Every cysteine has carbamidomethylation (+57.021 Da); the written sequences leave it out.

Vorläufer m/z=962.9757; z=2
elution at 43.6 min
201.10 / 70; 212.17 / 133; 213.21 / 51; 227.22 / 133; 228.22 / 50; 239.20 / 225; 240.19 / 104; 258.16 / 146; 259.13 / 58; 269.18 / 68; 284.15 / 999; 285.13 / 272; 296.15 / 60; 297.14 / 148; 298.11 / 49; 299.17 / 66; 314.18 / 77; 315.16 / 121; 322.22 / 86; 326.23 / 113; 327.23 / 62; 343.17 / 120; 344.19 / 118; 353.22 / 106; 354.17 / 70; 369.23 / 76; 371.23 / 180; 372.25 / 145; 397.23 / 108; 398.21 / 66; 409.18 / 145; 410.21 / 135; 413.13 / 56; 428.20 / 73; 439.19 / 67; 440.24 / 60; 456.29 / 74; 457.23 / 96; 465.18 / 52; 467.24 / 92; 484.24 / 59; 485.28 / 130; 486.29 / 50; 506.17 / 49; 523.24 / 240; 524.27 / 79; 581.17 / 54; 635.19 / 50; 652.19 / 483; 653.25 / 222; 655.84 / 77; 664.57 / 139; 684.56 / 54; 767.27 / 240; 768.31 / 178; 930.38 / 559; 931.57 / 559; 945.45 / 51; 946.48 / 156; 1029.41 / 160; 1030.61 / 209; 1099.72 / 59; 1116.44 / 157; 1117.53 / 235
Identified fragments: b3 = 284.15 | y2 = 322.22 | a4 = 369.23 | b4 = 397.23 | y3 = 409.18 | a5 = 456.29 | b5-NH3 = 467.24 | b5 = 484.24 | y4-NH3 = 506.17 | y4 or b6-H2O = 523.24 | y5-NH3 = 635.19 | y5 = 652.19 | y5 13C = 653.25 | y6 = 767.27 | y7 = 930.38 | y8 = 1029.41 | y9 = 1116.44
Call: GIILSGGPNSVYDENSFR
Est. probability: 99%
Chemical formula: C84H129N23O29
Monoisotopic mass: 1923.9327 Da
Intensity explained: 41%
Backbone bonds with an ion: 10 of 17
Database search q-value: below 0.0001
From protein: GMP synthase [glutamine-hydrolyzing] (guaA, P29727)
Position in protein: 52-69
Residues whose order the peaks leave open: G1-I3, G6-N9, E14-N15, F17-R18

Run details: The sample under study is from Bacillus subtilis subsp. subtilis NCIB 3610 = ATCC 6051 = DSM 10. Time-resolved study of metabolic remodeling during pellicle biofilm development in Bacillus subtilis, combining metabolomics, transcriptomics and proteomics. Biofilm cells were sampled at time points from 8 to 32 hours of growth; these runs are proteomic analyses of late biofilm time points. Sample details: strain: NCIB 3610; material: pellicle biofilm cells; time: 28 h. Digest: trypsin. Frag. method: HCD. Fragment tolerance: 0.5 m/z.